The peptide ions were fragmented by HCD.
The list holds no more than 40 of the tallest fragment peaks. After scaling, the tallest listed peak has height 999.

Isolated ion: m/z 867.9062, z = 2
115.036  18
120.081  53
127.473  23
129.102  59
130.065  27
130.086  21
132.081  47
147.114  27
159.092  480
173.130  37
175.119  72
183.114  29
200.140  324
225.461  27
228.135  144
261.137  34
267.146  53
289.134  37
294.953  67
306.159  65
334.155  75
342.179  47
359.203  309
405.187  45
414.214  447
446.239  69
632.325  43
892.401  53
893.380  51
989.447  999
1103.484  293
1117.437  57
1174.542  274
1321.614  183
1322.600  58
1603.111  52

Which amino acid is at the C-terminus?
R, that is, arginine.

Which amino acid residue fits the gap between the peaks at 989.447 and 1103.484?
Observed difference: 114.037. Matching residue: asparagine (N). Residue mass: 114.043.

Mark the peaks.
m/z 175.119: y1
m/z 359.203: y3
m/z 892.401: y9
m/z 989.447: y10
m/z 1103.484: y11
m/z 1174.542: y12
m/z 1321.614: y13
m/z 228.135: b2
m/z 414.214: b3
m/z 632.325: b5
m/z 342.179: y3-17
m/z 200.140: a2
m/z 306.159: internal WF-28
m/z 334.155: internal WF
m/z 120.081: immonium F
m/z 159.092: immonium W

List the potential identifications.
#1 NLWFANPGGSNSMPSR (99%)